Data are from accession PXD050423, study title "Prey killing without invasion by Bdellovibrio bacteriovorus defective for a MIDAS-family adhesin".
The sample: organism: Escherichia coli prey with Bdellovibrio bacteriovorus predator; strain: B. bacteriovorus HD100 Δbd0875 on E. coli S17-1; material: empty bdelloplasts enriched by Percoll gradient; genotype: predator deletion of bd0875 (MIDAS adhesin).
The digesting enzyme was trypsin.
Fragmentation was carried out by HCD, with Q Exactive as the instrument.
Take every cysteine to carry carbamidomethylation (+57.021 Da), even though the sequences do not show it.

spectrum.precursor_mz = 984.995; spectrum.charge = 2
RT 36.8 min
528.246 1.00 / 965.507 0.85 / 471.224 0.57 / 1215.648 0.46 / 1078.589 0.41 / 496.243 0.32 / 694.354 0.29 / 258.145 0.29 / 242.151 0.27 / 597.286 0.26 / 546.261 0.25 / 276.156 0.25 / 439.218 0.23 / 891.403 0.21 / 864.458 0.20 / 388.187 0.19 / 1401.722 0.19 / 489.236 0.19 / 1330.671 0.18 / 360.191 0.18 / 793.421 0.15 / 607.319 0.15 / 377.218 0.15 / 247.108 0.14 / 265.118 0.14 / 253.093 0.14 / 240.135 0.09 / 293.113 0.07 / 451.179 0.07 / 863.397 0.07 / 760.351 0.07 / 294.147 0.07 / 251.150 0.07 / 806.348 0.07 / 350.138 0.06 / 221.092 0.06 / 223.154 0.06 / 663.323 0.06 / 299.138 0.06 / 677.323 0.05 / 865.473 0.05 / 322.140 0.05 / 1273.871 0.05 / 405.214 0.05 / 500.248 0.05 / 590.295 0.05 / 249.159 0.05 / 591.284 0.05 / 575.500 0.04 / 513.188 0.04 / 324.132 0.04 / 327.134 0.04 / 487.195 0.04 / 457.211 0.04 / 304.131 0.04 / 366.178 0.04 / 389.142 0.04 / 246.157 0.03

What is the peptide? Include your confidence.
AGLYYADHITAVSPTYAR (very strong)

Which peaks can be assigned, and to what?
965.51 is y9 | 1215.65 is y11 | 1078.59 is y10 | 694.35 is y6 | 258.15 is internal AVS | 242.15 is b3 | 891.40 is b8 | 864.46 is y8 | 1401.72 is y13 | 1330.67 is y12 | 793.42 is y7 | 607.32 is y5 | 377.22 is a4 | 240.14 is internal AVS-H2O | 350.14 is internal YAD | 677.32 is y6-NH3 | 405.21 is b4 | 590.30 is y5-NH3 | 324.13 is internal ADH | 487.20 is internal YADH | 366.18 is internal DHI | 246.16 is y2